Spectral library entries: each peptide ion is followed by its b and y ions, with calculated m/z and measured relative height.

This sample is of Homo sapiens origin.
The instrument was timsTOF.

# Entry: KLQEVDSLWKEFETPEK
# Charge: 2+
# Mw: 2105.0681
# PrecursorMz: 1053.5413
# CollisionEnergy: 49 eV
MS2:
373.208[827] "y3",
474.256[765] "y4",
713.383[999] "b6",
1099.578[343] "b9",
1306.668[312] "y10",
1356.716[968] "b11",
1393.700[718] "y11"

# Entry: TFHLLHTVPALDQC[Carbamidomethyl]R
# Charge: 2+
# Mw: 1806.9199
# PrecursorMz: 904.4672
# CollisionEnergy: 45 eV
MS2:
386.182[248] "b3",
499.266[307] "b4",
612.350[999] "b5",
850.457[222] "b7",
859.409[137] "y7",
949.525[242] "b8",
958.477[294] "y8",
1059.525[333] "y9",
1196.584[287] "y10",
1345.726[444] "b12"

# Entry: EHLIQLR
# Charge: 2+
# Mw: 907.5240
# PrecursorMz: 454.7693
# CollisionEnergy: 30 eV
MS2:
267.109[362] "b2",
380.193[432] "b3",
416.262[362] "y3",
493.277[450] "b4",
529.346[689] "y4",
642.430[999] "y5"

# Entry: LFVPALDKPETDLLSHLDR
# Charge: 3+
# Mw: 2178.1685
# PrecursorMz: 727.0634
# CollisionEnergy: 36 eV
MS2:
261.160[652] "b2",
360.228[999] "b3",
403.230[331] "y3",
540.289[261] "y4",
627.321[413] "y5",
712.381[348] "y12++",
740.405[619] "y6",
769.894[380] "y13++",
826.436[489] "y14++",
853.489[337] "y7",
861.955[423] "y15++",
910.481[673] "y16++",
960.015[543] "y17++",
1033.549[554] "y18++",
1069.564[364] "y9",
1295.659[103] "y11",
1423.754[103] "y12"

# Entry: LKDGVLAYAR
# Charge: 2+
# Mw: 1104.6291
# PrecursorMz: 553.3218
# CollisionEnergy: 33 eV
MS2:
242.186[189] "b2",
357.213[205] "b3",
409.219[286] "y3",
414.235[180] "b4",
480.257[226] "y4",
513.303[58] "b5",
593.341[485] "y5",
626.387[148] "b6",
692.409[155] "y6",
697.424[152] "b7",
749.430[390] "y7",
864.457[999] "y8",
992.552[78] "y9"

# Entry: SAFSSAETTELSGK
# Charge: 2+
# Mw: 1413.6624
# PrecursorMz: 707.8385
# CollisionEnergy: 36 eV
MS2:
306.145[999] "b3",
404.250[383] "y4",
533.293[747] "y5",
551.246[364] "b6",
634.341[280] "y6",
735.388[504] "y7",
864.431[523] "y8",
935.468[486] "y9",
1022.500[411] "y10",
1109.532[495] "y11",
1256.600[93] "y12"

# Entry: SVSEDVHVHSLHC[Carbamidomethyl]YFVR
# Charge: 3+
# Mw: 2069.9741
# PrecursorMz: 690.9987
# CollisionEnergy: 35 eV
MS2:
421.256[769] "y3",
541.266[477] "y8++",
584.319[186] "y4",
659.330[946] "y10++",
727.859[495] "y11++",
744.338[513] "b13++",
744.350[469] "y5",
777.393[990] "y12++",
881.409[637] "y6",
899.428[734] "y14++",
942.944[999] "y15++",
990.464[919] "b9",
992.478[530] "y16++",
994.493[248] "y7",
1081.525[354] "y8",
1218.584[601] "y9"

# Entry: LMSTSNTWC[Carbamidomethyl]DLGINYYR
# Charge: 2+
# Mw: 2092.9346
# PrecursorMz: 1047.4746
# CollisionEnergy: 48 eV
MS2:
433.212[400] "b4",
501.246[616] "y3",
615.289[503] "y4",
728.373[703] "y5",
735.334[999] "b7",
785.394[751] "y6",
898.478[360] "y7",
1013.505[687] "y8",
1081.444[400] "b9",
1173.536[591] "y9",
1359.615[72] "y10",
1460.663[280] "y11"

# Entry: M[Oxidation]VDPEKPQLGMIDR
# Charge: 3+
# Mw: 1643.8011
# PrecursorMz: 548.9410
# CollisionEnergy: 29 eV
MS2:
362.138[548] "b3",
403.230[208] "y3",
465.247[371] "y8++",
471.223[393] "b8++",
527.766[358] "b9++",
529.295[411] "y9++",
591.292[279] "y5",
593.816[371] "y10++",
642.342[544] "y11++",
699.856[283] "y12++",
704.376[809] "y6",
716.328[40] "b6",
749.390[367] "y13++",
832.435[146] "y7",
929.487[999] "y8",
1186.625[234] "y10"

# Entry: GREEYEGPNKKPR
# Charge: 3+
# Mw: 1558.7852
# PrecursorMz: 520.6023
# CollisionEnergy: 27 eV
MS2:
272.172[509] "y2",
370.232[999] "y6++",
398.743[650] "y7++",
400.267[754] "y3",
463.264[858] "y8++",
472.215[650] "b4",
528.362[792] "y4",
635.278[679] "b5",
642.405[792] "y5",
644.818[565] "b11++",
673.839[735] "y11++",
693.344[659] "b12++",
739.457[283] "y6",
764.321[763] "b6",
796.479[452] "y7",
821.342[631] "b7",
1032.438[179] "b9"

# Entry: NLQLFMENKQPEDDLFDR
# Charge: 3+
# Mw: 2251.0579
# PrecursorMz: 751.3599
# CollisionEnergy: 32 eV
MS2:
356.193[345] "b3",
437.214[829] "y3",
469.277[164] "b4",
503.727[388] "y8++",
550.298[351] "y4",
616.345[599] "b5",
631.804[478] "y10++",
665.325[200] "y5",
688.826[630] "y11++",
736.864[345] "b12++",
747.386[333] "b6",
753.347[581] "y12++",
780.352[194] "y6",
818.867[672] "y13++",
851.891[406] "b14++",
876.428[303] "b7",
892.401[581] "y14++",
908.433[73] "b15++",
909.395[212] "y7",
948.943[279] "y15++",
990.471[242] "b8",
1006.448[490] "y8",
1012.973[605] "y16++",
1069.515[999] "y17++",
1118.566[321] "b9",
1134.506[484] "y9",
1246.625[218] "b10"

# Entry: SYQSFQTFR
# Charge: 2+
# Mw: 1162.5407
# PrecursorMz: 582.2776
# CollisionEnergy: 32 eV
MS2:
251.103[241] "b2",
322.187[391] "y2",
379.161[253] "b3",
423.235[326] "y3",
551.294[192] "y4",
698.362[37] "y5",
785.394[701] "y6",
913.453[999] "y7",
1076.516[41] "y8"